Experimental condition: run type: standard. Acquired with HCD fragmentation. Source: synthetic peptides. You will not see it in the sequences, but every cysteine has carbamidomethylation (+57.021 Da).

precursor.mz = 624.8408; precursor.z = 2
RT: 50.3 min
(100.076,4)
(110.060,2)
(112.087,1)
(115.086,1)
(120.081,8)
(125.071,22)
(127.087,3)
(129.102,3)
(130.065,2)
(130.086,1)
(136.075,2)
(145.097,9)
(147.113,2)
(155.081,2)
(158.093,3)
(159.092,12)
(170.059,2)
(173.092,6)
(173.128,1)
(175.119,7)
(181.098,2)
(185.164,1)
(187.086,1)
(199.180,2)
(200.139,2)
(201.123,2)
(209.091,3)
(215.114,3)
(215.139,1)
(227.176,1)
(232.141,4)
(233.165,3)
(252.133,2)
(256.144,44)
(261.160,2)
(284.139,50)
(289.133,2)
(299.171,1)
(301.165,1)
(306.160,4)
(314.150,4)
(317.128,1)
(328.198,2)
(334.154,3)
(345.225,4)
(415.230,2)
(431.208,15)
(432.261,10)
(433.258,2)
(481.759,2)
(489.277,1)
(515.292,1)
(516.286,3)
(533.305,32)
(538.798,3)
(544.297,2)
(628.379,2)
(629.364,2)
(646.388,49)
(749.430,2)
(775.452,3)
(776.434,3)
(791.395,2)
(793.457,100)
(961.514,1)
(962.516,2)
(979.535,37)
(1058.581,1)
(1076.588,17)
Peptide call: ATPWFLTSLGR
Assignment confidence: very high
Modifications: none | Chemical formula: C59H89N15O15 | Calculated mass: 1247.6663 Da | Matched intensity: 85%
Fragment assignments: y1 at 175.119; y2 at 232.141; y3 at 345.225; y4 at 432.261; y5 at 533.305; y6 at 646.388; y7 at 793.457; y8 at 979.535; y9 at 1076.588; y9^2+ at 538.798; b2 at 173.092; y1-NH3 at 158.093; y2-NH3 at 215.114; y3-NH3 at 328.198; y4-NH3 at 415.230; y5-H2O at 515.292; y6-H2O at 628.379; y6-NH3 at 629.364; y7-H2O at 775.452; y7-NH3 at 776.434; y8-NH3 at 962.516; y8-NH3^2+ at 481.759; y9-H2O at 1058.581; b2-H2O at 155.081; b3-H2O at 252.133; a2 at 145.097; internal-SL-CO at 173.128; internal-SL at 201.123; internal-LT at 215.139; internal-FL-CO at 233.165; internal-PW-CO at 256.144; internal-FL at 261.160; internal-PW at 284.139; internal-WF-CO at 306.160; internal-WF at 334.154; internal-PWF at 431.208; imm. R-NH3 at 112.087; imm. F at 120.081; imm. W at 159.092